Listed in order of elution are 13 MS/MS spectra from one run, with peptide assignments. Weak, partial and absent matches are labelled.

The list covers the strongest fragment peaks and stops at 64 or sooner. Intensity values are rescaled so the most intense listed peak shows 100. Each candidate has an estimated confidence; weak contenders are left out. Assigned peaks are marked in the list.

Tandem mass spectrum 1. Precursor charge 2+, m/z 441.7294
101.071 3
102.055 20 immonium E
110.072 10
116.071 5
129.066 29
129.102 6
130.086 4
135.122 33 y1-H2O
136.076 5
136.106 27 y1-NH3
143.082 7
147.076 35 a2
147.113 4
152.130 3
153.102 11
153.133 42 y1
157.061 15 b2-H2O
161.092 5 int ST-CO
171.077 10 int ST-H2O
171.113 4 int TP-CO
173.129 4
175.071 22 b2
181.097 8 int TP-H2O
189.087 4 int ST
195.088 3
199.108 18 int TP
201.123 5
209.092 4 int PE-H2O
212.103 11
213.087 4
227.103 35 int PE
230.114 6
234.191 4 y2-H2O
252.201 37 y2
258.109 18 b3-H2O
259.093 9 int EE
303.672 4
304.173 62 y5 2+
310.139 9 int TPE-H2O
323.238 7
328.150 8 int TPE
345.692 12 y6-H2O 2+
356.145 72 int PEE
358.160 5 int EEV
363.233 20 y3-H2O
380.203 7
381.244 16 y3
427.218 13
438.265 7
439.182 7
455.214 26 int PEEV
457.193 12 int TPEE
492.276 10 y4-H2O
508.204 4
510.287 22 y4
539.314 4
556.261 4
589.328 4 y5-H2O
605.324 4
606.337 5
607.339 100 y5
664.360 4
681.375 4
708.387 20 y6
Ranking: {"SSTPEEVK[+6.0201]": "99%"}
Explained intensity: 79%
Source protein: Cofilin-1 (Cfl1, P18760)
Residues the ladder does not order: none

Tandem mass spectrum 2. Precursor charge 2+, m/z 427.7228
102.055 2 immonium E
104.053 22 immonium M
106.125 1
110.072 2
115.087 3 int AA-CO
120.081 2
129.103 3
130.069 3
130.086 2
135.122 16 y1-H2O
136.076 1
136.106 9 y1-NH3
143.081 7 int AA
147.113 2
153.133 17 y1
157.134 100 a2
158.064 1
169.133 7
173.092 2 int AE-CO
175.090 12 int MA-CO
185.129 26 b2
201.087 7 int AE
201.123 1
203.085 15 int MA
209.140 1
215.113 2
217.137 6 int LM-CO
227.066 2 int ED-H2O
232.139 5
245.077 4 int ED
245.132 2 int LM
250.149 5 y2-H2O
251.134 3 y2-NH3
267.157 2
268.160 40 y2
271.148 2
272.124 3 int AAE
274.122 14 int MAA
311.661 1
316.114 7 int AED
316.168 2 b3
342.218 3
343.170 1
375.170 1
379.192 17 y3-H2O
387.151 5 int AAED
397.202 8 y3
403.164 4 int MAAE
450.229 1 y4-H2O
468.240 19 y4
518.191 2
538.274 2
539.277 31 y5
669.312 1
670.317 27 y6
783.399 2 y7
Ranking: {"ALMAAEDK[+6.0201]": "99%"}
Explained intensity: 90%
Source protein: Tropomyosin 1, alpha (Tpm1, Q8BP43)
Residues the ladder does not order: none

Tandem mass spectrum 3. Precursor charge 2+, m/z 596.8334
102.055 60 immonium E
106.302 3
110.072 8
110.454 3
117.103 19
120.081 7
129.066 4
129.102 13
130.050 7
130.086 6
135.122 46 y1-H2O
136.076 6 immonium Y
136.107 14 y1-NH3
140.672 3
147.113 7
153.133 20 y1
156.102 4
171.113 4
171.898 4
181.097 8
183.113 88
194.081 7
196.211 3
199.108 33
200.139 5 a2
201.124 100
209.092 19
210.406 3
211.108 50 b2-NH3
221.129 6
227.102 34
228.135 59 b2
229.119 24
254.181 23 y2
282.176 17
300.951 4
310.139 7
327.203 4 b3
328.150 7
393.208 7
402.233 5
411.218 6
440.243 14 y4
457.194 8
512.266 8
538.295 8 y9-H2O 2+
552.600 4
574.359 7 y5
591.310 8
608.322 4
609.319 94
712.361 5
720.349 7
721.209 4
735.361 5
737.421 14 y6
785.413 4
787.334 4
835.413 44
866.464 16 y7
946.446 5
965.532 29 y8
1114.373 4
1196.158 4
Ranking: {"VQVEYK[+6.0201]GETK[+6.0201]": "99%"}
Explained intensity: 35%
Source protein: Heat shock cognate 71 kDa protein (Hspa8, P63017)
Residues the ladder does not order: V1-Q2, G7-E8

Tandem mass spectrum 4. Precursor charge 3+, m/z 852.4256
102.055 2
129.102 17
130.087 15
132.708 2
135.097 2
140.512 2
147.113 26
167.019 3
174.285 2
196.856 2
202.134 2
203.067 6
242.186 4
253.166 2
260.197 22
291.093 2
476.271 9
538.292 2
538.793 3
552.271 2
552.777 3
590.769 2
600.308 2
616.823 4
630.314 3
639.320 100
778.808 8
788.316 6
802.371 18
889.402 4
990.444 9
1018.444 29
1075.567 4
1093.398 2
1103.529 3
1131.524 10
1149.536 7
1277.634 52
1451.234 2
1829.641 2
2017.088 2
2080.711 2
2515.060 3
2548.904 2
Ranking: unidentified

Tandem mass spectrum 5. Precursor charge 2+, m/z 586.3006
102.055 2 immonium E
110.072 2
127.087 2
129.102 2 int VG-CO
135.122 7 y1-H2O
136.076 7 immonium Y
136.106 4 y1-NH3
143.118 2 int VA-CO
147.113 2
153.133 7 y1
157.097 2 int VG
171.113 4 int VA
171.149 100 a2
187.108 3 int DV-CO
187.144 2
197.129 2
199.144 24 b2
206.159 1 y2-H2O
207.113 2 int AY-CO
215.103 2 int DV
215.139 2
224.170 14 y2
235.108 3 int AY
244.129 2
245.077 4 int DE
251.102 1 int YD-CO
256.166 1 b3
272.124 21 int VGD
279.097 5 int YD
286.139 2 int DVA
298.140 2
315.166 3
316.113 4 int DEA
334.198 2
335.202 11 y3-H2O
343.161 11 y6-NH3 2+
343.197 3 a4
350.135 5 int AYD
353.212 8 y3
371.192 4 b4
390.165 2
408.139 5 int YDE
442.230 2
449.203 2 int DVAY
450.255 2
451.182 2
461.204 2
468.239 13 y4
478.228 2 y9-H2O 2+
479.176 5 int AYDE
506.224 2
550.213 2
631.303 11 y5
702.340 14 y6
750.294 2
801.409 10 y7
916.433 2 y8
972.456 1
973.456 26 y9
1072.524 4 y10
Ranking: {"VVGDVAYDEAK[+6.0201]": "99%"}
Explained intensity: 91%
Source protein: C-1-tetrahydrofolate synthase, cytoplasmic (Mthfd1, Q922D8)
Residues the ladder does not order: none

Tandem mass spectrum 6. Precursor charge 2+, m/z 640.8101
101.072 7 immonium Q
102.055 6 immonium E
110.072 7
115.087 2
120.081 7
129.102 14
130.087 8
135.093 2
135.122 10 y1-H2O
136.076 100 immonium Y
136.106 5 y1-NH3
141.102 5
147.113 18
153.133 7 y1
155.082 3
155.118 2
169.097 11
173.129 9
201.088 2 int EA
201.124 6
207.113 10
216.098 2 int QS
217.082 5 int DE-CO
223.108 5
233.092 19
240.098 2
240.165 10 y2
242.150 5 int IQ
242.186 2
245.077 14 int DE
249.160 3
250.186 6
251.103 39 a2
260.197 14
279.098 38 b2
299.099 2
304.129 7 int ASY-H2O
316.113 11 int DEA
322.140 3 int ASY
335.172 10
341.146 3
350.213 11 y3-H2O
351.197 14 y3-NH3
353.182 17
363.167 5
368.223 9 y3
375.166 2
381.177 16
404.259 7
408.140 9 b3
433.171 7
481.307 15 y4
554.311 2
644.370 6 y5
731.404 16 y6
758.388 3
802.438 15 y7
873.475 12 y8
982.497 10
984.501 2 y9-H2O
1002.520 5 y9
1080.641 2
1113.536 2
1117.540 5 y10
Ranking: {"YDEAASYIQSK[+6.0201]": "99%"}
Explained intensity: 62%
Source protein: Guanine nucleotide-binding protein G(i) subunit alpha-2 (Gnai2, P08752)
Residues the ladder does not order: none

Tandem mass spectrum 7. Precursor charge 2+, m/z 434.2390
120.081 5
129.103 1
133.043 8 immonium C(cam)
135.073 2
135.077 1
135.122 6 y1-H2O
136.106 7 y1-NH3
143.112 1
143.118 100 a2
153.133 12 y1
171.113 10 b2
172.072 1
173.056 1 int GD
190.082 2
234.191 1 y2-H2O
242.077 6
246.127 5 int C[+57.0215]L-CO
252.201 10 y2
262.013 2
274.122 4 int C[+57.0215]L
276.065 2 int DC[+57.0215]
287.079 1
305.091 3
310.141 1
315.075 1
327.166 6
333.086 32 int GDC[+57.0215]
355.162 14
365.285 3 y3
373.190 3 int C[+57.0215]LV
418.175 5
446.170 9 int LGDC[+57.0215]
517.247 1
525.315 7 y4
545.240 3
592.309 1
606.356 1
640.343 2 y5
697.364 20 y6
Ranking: {"GLGDC[+57.0215]LVK[+6.0201]": "99%"}
Explained intensity: 81%
Source protein: ADP/ATP translocase 2 (Slc25a5, P51881)
Residues the ladder does not order: G1-L2

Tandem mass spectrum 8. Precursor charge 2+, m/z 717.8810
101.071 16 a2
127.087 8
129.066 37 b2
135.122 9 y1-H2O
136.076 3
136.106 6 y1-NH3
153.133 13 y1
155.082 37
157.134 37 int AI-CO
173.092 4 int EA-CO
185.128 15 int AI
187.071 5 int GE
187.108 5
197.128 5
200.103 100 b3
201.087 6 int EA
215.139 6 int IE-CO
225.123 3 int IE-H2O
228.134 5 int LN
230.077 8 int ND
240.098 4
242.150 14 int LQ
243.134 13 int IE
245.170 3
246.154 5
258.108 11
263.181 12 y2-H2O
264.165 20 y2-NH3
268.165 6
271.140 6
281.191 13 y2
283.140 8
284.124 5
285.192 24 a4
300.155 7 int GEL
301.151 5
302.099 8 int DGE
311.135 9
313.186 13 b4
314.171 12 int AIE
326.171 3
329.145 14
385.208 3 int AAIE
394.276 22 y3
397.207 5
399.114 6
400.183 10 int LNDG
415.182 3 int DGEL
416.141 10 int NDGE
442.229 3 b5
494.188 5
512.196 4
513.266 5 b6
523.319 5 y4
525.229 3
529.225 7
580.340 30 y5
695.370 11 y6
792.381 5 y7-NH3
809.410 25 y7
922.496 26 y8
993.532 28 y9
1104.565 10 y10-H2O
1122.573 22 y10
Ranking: {"GAAIEALNDGELQK[+6.0201]": "99%"}
Explained intensity: 79%
Source protein: Hsc70-interacting protein (St13, Q99L47)
Residues the ladder does not order: G1-A2

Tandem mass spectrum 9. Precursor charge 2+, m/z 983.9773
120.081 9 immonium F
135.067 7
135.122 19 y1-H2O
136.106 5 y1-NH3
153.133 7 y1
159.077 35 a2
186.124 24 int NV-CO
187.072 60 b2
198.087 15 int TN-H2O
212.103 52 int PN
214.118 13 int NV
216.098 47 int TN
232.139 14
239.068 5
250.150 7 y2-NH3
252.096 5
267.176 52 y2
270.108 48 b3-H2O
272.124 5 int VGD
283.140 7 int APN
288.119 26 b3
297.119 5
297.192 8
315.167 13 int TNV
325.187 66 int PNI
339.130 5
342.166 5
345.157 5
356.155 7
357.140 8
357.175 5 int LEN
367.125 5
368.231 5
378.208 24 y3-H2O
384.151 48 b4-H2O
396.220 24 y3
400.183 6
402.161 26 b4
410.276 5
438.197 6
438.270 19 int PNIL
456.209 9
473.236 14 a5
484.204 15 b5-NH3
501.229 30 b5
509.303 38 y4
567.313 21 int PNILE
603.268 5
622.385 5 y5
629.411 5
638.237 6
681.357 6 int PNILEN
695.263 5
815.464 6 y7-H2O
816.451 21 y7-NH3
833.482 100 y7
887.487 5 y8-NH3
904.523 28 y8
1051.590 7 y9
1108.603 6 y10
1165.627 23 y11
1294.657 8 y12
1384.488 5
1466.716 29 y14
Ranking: {"DATNVGDEGGFAPNILENK[+6.0201]": "99%"}
Explained intensity: 88%
Source protein: Alpha-enolase (Eno1, P17182)
Residues the ladder does not order: D1-A2, G6-D7, P13-N14

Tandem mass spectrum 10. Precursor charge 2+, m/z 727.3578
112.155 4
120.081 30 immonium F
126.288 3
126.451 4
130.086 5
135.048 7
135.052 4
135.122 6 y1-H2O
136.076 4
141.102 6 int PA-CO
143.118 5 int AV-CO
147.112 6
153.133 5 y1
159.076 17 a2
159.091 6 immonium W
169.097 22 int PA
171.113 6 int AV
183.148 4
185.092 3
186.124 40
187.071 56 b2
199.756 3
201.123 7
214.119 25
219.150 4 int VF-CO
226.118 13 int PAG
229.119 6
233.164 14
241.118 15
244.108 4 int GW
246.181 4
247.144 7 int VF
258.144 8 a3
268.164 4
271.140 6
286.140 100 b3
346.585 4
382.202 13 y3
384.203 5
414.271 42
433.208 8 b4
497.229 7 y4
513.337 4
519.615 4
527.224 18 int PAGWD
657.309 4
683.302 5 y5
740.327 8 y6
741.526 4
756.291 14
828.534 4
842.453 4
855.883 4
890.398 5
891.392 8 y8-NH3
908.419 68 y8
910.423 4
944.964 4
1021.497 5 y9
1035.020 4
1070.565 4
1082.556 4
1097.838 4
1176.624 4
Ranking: {"DAVFIPAGWDNDK[+6.0201]": "99%"}
Explained intensity: 60%
Source protein: Cytoplasmic dynein 1 light intermediate chain 1 (Dync1li1, Q8R1Q8)
Residues the ladder does not order: D1-A2, P6-A7, N11-D12

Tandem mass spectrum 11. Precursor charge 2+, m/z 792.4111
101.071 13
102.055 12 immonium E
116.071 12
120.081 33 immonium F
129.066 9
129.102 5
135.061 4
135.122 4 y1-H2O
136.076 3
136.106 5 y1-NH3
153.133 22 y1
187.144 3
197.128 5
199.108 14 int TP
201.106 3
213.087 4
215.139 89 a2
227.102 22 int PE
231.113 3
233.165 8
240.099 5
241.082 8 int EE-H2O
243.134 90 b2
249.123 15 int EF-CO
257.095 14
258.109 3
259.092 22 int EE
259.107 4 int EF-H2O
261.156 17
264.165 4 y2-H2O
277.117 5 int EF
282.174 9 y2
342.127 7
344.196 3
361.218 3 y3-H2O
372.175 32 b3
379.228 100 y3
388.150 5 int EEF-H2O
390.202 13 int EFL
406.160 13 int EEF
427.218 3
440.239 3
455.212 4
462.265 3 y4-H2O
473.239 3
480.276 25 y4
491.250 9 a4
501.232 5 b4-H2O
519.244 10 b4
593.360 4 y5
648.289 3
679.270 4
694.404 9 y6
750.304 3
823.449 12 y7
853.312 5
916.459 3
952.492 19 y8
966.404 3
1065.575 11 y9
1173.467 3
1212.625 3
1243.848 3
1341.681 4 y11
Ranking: {"IEEFLEETLTPEK[+6.0201]": "99%"}
Explained intensity: 79%
Source protein: Chloride intracellular channel protein 5 (Clic5, Q8BXK9)
Residues the ladder does not order: I1-E2

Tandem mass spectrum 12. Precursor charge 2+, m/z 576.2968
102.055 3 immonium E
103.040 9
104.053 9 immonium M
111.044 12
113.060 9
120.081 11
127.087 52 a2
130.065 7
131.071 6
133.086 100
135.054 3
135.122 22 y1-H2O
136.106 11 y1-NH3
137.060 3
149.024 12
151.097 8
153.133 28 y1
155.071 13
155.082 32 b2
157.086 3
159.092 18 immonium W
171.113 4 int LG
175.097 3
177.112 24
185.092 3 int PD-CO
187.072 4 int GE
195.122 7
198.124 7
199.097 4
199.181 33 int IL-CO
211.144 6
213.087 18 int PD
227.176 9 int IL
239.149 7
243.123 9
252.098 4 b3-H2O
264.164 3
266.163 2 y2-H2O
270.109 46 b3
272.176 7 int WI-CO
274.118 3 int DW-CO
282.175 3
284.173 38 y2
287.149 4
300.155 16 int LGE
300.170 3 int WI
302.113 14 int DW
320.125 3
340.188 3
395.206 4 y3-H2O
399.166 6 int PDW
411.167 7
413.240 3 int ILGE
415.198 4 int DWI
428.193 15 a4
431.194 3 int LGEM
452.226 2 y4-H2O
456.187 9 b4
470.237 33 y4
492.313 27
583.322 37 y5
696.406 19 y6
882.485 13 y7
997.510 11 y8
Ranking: {"GPDWILGEMK[+6.0201]": "99%"}
Explained intensity: 63%
Source protein: NADH dehydrogenase [ubiquinone] flavoprotein 1, mitochondrial (Ndufv1, Q91YT0)
Residues the ladder does not order: G1-P2, G7-E8

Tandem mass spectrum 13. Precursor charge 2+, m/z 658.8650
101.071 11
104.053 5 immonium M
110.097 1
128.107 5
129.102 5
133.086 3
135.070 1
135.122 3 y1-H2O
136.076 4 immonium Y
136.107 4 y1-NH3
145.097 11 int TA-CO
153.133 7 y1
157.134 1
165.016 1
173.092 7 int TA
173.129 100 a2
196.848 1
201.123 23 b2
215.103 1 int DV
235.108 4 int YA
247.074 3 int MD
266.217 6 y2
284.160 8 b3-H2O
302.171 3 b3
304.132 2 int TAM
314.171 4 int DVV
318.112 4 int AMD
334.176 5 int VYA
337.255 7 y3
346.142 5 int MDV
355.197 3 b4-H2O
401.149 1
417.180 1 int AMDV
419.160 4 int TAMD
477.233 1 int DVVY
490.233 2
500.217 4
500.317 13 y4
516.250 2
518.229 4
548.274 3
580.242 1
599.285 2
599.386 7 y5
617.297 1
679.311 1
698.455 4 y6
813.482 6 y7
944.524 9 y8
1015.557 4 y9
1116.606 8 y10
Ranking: {"TVTAMDVVYALK[+6.0201]": "99%"}
Explained intensity: 85%
Residues the ladder does not order: T1-V2

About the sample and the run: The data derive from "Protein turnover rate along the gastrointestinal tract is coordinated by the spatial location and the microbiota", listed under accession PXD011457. The sample analysed here came from Mus musculus. Experimental condition: treatment: germ-free. Peptides were generated by digestion with trypsin. The method of fragmentation was HCD.